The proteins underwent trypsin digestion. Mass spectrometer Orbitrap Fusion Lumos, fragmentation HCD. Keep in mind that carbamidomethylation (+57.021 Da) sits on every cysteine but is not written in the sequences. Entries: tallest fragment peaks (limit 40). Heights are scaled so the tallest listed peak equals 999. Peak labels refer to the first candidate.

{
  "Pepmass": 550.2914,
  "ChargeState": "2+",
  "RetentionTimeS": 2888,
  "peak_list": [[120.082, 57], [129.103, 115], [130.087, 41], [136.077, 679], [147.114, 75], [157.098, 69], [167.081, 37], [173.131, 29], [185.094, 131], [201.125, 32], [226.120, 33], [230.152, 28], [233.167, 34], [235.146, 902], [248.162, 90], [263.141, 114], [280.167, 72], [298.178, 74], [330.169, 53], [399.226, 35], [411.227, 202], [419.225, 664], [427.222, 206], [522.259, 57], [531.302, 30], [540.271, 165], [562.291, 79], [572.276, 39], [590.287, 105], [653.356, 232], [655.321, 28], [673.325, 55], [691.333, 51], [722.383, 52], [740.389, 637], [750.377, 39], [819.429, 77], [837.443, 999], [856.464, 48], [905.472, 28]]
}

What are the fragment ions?
837.44: y7
235.15: a2
136.08: imm(Y)
419.23: y7 2+
740.39: y6
653.36: y5
427.22: internal PSIE
411.23: y3
540.27: y4
185.09: internal PS
129.10: y1-H2O
263.14: b2
590.29: internal PSIEY
248.16: y2
819.43: y7-H2O
147.11: y1
298.18: internal PSI
280.17: internal PSI-H2O
157.10: internal PS-CO
522.26: y4-H2O
330.17: internal SIE
722.38: y6-H2O
691.33: internal PSIEYT
130.09: y1-NH3
167.08: internal PS-H2O
201.13: internal SI
173.13: internal SI-CO
230.15: y2-H2O

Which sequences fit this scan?
* YVPSIEYTK [confident, 99%]

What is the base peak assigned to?
Assignment for m/z 837.443: y7, i.e. the last 7 residues (PSIEYTK), charge 1+.

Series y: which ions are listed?
y1, y2, y3, y4, y5, y6 and y7.